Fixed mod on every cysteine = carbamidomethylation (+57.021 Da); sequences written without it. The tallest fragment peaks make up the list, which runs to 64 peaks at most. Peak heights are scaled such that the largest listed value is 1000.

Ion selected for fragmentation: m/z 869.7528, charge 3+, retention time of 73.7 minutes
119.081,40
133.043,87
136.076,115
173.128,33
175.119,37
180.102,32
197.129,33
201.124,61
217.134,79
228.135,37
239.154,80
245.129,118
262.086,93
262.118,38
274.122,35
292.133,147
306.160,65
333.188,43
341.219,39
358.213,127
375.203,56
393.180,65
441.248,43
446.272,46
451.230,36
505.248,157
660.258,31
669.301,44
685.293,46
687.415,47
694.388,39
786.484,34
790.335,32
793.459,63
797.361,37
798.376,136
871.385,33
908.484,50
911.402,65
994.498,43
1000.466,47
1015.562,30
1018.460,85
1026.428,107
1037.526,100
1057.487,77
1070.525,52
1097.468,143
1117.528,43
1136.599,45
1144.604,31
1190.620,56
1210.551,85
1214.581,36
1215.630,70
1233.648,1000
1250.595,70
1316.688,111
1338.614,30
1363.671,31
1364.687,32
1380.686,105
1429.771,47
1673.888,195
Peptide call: NSDSANAIQVGLVQLADNGAFTDMR, secure, 99%
PTMs: none
Theoretical neutral mass: 2606.2395 Da
Precursor error: -1.1 ppm
Explained intensity: 17%
Backbone bonds with an ion: 12 of 24
Observed mass: 2606.237 Da
Order not shown by the fragments: N1-A7, I8-V10, L12-V13, G19-A20, F21-D23
Peak identities: {"175.12": "y1", "306.16": "y2", "660.26": "b7", "669.30": "y5", "797.36": "y7", "911.40": "y8", "1000.47": "b10", "1026.43": "y9", "1057.49": "b11", "1097.47": "y10", "1210.55": "y11", "1338.61": "y12", "1380.69": "b14-NH3"}

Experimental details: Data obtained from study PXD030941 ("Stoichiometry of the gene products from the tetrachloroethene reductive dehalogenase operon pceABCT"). Proteolysis: trypsin. What were the spectra measured on? Orbitrap Exploris 480.